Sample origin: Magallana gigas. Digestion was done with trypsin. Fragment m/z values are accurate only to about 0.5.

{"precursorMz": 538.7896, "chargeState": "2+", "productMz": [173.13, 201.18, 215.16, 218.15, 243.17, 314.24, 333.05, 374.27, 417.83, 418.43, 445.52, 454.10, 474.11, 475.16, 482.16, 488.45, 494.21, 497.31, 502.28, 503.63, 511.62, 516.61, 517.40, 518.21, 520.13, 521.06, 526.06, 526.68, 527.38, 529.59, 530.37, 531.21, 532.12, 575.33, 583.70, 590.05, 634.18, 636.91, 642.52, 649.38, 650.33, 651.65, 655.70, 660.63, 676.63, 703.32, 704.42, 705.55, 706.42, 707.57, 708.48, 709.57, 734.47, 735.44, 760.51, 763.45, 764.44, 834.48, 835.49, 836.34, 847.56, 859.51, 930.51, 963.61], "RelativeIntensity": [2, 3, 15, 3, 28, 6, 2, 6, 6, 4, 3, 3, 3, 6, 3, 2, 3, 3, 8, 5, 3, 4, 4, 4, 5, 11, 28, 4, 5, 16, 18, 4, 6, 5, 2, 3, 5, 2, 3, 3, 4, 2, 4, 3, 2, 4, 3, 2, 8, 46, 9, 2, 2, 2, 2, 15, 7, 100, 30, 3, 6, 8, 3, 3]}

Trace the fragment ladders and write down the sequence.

Precursor at m/z 538.7896 and 2+, hence neutral mass 1075.565 Da.

Reading from the C-terminal end, the y series starts at water plus a proton (19.018):
y2 218.15: +199.13 = a gap that may be A + K/Q (this step gives no order)
y? 374.27: +156.12 = a gap that may be R, or G + V (this step gives no order)
y? 502.28: +128.01 = K/Q
y? 649.38: +147.10 = F
y? 706.42: +57.04 = G
y? 763.45: +57.03 = G
y? 834.48: +71.03 = A
y? 963.61: +129.13 = E
Remaining mass between the last y ion and MH+: 112.96 = L/I

b ladder as read from the N-terminus, with a proton (1.007) as the base:
b2 243.17: +242.16 = a gap that may be E + L/I, or K/Q + N (this step gives no order)
b3 314.24: +71.07 = A
b? 575.33: +261.09 = a gap that may be C(+57.02) + T, or F + N, or M(+15.99) + N (this step gives no order)
b? 703.32: +127.99 = K/Q
b? 760.51: +57.19 = G
b? 859.51: +99.00 = V
b? 930.51: +71.00 = A
The last b ion falls 128.05 short of MH+ minus water, which corresponds to K/Q

It matches IEAGGFQGVAK, which is 1075.566 Da by calculation. The masses do not tell L from I or K from Q, so that choice is not read from the ladders.

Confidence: confident, 99%
Labelled peaks: {"201.18": "y2-NH3", "215.16": "a2", "218.15": "y2", "243.17": "b2", "314.24": "b3", "374.27": "y4", "502.28": "y5", "529.59": "parent-H2O^2", "575.33": "b6", "649.38": "y6", "703.32": "b7", "706.42": "y7", "760.51": "b8", "763.45": "y8", "764.44": "y8 iso1", "834.48": "y9", "835.49": "y9 iso1", "859.51": "b9", "930.51": "b10", "963.61": "y10"}